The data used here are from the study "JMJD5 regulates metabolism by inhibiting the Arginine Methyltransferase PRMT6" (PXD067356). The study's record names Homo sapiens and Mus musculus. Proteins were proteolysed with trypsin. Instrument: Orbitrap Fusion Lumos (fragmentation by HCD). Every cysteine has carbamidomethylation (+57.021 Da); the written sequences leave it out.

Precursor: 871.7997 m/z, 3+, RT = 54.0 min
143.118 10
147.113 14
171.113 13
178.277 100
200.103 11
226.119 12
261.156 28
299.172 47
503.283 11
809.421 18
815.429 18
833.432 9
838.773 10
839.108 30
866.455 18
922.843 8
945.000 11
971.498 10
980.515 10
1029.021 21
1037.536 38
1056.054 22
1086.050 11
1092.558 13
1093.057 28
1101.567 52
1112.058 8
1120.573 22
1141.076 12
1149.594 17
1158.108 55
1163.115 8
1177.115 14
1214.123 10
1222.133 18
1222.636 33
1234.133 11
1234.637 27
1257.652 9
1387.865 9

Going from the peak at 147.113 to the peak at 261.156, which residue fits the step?
Taking the difference yields 114.043, in agreement with asparagine (N), residue mass 114.043.

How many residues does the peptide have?
The peptide has 23 residues.

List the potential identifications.
VAQIQNAGLGEFRIRDLNDEINK, very high, 99%

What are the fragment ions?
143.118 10 a2
147.113 14 y1
171.113 13 b2
178.277 100 n/a
200.103 11 internal AQ
226.119 12 n/a
261.156 28 y2
299.172 47 b3
503.283 11 y4
809.421 18 n/a
815.429 18 n/a
833.432 9 n/a
838.773 10 y22^3
839.108 30 n/a
866.455 18 n/a
922.843 8 n/a
945.000 11 y16^2
971.498 10 n/a
980.515 10 y17^2
1029.021 21 y18-NH3^2
1037.536 38 y18^2
1056.054 22 b19^2
1086.050 11 n/a
1092.558 13 y19-H2O^2
1093.057 28 y19-NH3^2
1101.567 52 y19^2
1112.058 8 b20-NH3^2
1120.573 22 b20^2
1141.076 12 n/a
1149.594 17 y20-NH3^2
1158.108 55 y20^2
1163.115 8 n/a
1177.115 14 b21^2
1214.123 10 n/a
1222.133 18 y21^2
1222.636 33 y21^2 13C
1234.133 11 b22^2
1234.637 27 b22^2 13C
1257.652 9 y22^2
1387.865 9 n/a